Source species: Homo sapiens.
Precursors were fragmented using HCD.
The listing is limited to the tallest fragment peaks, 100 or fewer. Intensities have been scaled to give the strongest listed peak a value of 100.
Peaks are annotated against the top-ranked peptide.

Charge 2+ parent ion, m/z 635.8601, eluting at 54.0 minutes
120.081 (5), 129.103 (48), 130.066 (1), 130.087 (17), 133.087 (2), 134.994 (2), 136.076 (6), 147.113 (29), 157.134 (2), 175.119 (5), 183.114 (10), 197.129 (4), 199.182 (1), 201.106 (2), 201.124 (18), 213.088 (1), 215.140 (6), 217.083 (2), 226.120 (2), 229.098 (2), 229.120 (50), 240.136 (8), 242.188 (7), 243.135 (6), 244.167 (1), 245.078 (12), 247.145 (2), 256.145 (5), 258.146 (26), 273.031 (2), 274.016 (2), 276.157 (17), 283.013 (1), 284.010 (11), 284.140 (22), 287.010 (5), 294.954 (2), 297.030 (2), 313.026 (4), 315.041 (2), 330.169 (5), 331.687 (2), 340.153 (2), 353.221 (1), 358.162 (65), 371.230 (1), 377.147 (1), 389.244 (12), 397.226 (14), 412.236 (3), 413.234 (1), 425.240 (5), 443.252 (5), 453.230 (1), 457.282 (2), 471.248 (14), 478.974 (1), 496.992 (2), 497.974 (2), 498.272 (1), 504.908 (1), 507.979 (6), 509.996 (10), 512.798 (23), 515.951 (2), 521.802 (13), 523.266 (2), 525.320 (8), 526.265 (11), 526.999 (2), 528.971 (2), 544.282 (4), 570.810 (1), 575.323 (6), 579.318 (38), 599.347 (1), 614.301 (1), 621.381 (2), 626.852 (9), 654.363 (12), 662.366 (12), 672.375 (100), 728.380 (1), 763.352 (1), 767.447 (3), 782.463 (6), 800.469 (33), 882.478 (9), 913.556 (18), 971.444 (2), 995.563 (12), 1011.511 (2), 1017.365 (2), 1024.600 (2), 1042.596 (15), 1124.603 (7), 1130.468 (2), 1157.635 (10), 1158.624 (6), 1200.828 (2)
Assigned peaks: 129.103 [y1-H2O], 130.087 [y1-NH3], 147.113 [y1], 201.124 [a2], 215.140 [int. EL-CO], 217.083 [int. DE-CO], 229.120 [b2], 242.188 [int. LK], 243.135 [int. EL], 245.078 [int. DE], 256.145 [int. PW-CO], 258.146 [y2-H2O], 276.157 [y2], 284.140 [int. PW], 330.169 [a3], 340.153 [b3-H2O], 358.162 [b3], 371.230 [y3-H2O], 389.244 [y3], 397.226 [int. PWI], 412.236 [int. KPW], 443.252 [a4], 457.282 [y7++], 471.248 [b4], 512.798 [y8-H2O++], 521.802 [y8++], 525.320 [int. LKPW], 526.265 [int. PWIE], 575.323 [y4], 579.318 [y9++], 599.347 [b5], 626.852 [precursor-H2O++], 654.363 [y5-H2O], 672.375 [y5], 782.463 [y6-H2O], 800.469 [y6], 882.478 [b7], 913.556 [y7], 995.563 [b8], 1042.596 [y8], 1124.603 [b9], 1157.635 [y9]
Leading candidate: LDELKPWIEK - high
Chemical formula: C60H95N13O17
Mass error: +6.9 ppm
Intensity explained: 81%
Protein: U4/U6 small nuclear ribonucleoprotein Prp3 (PRPF3, O43395)
Position in protein: 8-17